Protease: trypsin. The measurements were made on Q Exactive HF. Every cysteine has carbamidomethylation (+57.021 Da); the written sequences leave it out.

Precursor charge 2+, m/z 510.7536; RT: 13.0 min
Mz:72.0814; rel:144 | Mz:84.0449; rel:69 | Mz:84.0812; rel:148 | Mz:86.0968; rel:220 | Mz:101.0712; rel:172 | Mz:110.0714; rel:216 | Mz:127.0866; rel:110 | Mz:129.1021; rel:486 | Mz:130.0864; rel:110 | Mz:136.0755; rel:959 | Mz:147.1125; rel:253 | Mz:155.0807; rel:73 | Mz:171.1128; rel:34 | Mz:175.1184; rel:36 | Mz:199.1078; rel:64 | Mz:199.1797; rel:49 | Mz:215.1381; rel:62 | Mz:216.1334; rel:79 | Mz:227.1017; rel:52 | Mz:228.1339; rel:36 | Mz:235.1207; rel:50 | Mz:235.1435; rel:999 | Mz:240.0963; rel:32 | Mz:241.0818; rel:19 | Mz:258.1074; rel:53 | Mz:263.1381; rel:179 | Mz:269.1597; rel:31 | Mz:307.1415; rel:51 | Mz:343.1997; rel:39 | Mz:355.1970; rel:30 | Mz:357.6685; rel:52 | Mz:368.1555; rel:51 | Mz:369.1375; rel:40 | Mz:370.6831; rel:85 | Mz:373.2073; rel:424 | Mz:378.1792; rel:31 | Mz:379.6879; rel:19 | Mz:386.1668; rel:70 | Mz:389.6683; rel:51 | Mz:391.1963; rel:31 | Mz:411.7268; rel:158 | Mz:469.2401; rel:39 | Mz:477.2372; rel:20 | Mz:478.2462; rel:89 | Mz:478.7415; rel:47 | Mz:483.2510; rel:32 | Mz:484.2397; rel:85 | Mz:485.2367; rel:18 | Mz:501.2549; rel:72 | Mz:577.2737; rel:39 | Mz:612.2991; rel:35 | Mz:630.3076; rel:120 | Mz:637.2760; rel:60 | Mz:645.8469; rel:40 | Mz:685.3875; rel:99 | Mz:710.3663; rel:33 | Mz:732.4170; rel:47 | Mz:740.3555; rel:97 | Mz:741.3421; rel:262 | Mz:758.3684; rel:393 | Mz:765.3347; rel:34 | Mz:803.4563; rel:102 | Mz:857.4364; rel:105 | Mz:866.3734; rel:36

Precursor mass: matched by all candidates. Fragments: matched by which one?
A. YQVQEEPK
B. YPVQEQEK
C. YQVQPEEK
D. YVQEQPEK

It's D: YVQEQPEK. Matched b and y ion counts: 5 for A, 2 for B, 4 for C and 8 for D.

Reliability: very strong
Ions assigned:
| m/z | ion |
|---|---|
| 147.11 | y1 |
| 373.21 | y3 |
| 630.31 | y5 |
| 758.37 | y6 |
| 379.69 | y6++ |
| 857.44 | y7 |
| 263.14 | b2 |
| 391.20 | b3 |
| 129.10 | y1-H2O |
| 130.09 | y1-NH3 |
| 355.20 | y3-H2O |
| 483.25 | y4-H2O |
| 484.24 | y4-NH3 |
| 612.30 | y5-H2O |
| 307.14 | y5-NH3++ |
| 740.36 | y6-H2O |
| 741.34 | y6-NH3 |
| 370.68 | y6-H2O++ |
| 235.14 | a2 |
| 199.11 | internal PE-CO |
| 227.10 | internal PE |
| 228.13 | internal VQ |
| 240.10 | internal QE-H2O |
| 258.11 | internal QE |
| 368.16 | internal QEQ-H2O |
| 386.17 | internal QEQ |
| 485.24 | internal VQEQ |
| 72.08 | imm V |
| 84.04 | imm E-H2O |
| 84.08 | imm K-NH3 |
| 101.07 | imm Q |
| 136.08 | imm Y |